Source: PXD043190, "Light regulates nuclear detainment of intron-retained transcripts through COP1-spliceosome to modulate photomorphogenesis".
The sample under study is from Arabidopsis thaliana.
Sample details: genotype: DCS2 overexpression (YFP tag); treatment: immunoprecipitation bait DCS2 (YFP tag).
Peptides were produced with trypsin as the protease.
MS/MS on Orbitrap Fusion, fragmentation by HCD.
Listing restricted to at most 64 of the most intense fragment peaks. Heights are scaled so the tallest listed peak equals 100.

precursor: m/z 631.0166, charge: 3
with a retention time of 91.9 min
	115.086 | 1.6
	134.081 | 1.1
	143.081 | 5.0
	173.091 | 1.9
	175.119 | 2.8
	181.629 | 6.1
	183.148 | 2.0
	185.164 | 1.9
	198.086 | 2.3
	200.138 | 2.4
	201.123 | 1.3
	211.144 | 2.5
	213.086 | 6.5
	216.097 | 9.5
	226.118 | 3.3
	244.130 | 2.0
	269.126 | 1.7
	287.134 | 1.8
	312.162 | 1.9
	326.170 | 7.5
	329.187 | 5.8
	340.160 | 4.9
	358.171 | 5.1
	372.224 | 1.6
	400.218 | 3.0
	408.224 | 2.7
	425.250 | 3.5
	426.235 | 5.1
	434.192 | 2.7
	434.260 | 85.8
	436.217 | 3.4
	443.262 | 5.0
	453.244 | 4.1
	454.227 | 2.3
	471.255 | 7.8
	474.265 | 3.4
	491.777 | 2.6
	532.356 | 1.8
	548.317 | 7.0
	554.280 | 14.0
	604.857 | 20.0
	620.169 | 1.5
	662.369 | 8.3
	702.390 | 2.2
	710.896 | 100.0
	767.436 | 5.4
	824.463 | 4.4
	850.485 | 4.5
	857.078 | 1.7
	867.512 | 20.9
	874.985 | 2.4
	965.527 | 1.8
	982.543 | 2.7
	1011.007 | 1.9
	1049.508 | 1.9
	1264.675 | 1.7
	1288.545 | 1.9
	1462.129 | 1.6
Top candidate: AATNLPDILDPALTRPGR 99%
Formula: C82H139N25O26
Calculated mass: 1890.0323 Da
Precursor mass error: -2.3 ppm
Share of listed intensity explained: 90%
Cleavages seen: 11 of 17
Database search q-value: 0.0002
Peptide ends: one end was not made by the enzyme
Peak annotations:
| m/z | ion |
|---|---|
| 175.12 | y(1) +R |
| 329.19 | y(3) +PG |
| 867.51 | y(8) |
| 434.26 | y(8)++ |
| 982.54 | y(9) +D |
| 491.78 | y(9)++ |
| 548.32 | y(10)++ +L |
| 604.86 | y(11)++ +I |
| 662.37 | y(12)++ +D |
| 710.90 | y(13)++ +P |
| 767.44 | y(14)++ +L |
| 824.46 | y(15)++ +N |
| 874.99 | y(16)++ +T |
| 143.08 | b(2) +AA |
| 244.13 | b(3) +T |
| 358.17 | b(4) +N |
| 471.26 | b(5) +L |
| 312.16 | y(3)-NH3 |
| 850.49 | y(8)-NH3 |
| 425.25 | y(8)-H2O++ |
| 965.53 | y(9)-NH3 |
| 702.39 | y(13)-NH3++ |
| 226.12 | b(3)-H2O |
| 340.16 | b(4)-H2O |
| 453.24 | b(5)-H2O |
| 454.23 | b(5)-NH3 |
| 115.09 | a(2) |
| 443.26 | a(5) |
| 173.09 | internal-AT |
| 183.15 | internal-LP-CO |
| 198.09 | internal-TN-H2O |
| 211.14 | internal-LP |
| 213.09 | internal-PD |
| 216.10 | internal-TN |
| 269.13 | internal-ATN-H2O |
| 287.13 | internal-ATN |
| 326.17 | internal-LPD |
| 400.22 | internal-ATNL |
| 426.24 | internal-TNLP |
| 554.28 | internal-PDILD |